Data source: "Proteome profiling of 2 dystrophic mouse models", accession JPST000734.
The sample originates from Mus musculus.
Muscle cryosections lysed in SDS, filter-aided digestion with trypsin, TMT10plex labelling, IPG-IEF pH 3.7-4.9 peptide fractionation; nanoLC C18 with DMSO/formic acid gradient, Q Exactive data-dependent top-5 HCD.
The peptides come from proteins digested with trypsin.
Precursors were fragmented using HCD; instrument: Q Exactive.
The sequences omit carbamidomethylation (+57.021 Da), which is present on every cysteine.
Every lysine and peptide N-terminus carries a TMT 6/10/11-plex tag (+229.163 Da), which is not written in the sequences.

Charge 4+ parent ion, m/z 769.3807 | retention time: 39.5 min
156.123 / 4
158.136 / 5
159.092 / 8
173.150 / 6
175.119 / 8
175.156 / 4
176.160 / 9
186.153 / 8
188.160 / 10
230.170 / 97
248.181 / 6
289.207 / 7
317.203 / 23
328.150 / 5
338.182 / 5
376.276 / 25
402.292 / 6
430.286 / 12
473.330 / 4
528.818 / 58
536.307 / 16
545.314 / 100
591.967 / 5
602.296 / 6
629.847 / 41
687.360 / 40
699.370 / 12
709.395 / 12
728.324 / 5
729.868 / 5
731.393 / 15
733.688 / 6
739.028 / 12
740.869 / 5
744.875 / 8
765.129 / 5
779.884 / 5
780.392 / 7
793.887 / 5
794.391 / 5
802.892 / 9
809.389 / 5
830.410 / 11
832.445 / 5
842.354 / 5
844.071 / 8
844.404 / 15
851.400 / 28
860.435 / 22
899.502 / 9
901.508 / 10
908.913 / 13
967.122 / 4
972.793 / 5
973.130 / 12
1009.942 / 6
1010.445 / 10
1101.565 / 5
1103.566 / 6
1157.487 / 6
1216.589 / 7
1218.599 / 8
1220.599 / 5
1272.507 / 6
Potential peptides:
1. SLDWENPTEREDDSDKYCK (confident)
Mods: only the fixed ones; Elemental formula: C123[13C]12H207N30[15N]3O46S; Precursor mass error: +1.0 ppm; Intensity explained: 74%; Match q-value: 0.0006; Protein: Glycogen debranching enzyme (Agl, F8VPN4); Protein positions: 64-82; Taxon: Mus musculus; Observed mass: 3073.494 Da; Residues whose order the peaks leave open: N6-E9, S14-D15
Annotation: immonium W at 159.09, cleaved tag at 230.17, a1 at 289.21, b1 at 317.20, int PTE at 328.15, y1 at 376.28, a2 at 402.29, b2 at 430.29, y4++ at 528.82, y2 at 536.31, b3 at 545.31, y10+++ at 591.97, y6++ at 629.85, y7++ at 687.36, y3 at 699.37, int PTERED at 728.32, b4 at 731.39, y14+++ at 739.03, y8++ at 744.88, prec-NH3++++ at 765.13, b11++ at 793.89, b11++ isotope at 794.39, y9++ at 809.39, a5 at 832.45, y16+++ at 844.07, y16+++ isotope at 844.40, b12++ at 851.40, b5 at 860.44, b13++ at 908.91, b15++ at 1009.94, b15++ isotope at 1010.45